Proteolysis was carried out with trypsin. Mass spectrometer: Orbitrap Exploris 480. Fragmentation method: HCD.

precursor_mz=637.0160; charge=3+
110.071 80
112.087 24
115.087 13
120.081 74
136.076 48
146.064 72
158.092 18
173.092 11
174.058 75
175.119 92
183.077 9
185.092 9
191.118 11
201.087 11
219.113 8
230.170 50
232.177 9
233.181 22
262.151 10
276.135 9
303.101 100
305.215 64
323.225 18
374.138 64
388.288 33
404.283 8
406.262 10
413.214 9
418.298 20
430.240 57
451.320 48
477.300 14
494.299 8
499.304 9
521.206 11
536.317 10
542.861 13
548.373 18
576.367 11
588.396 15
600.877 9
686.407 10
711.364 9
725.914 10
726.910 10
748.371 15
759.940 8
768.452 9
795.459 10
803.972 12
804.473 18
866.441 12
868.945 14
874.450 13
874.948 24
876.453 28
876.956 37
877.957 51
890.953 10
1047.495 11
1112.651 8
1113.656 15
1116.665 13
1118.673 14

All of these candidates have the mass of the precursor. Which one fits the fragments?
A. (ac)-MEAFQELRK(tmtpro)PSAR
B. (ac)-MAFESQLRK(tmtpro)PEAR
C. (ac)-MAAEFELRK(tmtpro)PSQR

(ac)-MEAFQELRK(tmtpro)PSAR, candidate A.

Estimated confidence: confident, 99%
Peaks accounted for: 303.101 [b2], 175.119 [y1], 174.058 [b1], 120.081 [imm(F)], 146.064 [a1], 305.215 [tag ion], 374.138 [b3], 430.240 [y4], 112.087 [imm(R-NH3)], 158.092 [y1-NH3], 804.473 [y11++ isotope], 803.972 [y11++], 191.118 [internal AF-CO], 201.087 [internal EA], 521.206 [b4], 173.092 [internal EA-CO], 1047.495 [b8], 536.317 [y11+++], 686.407 [y9-NH3++], 795.459 [y11-NH3++], 183.077 [internal EA-H2O], 768.452 [y10++], 413.214 [y4-NH3], 276.135 [internal FQ], 185.092 [internal PS], 759.940 [y10-NH3++], 219.113 [internal AF]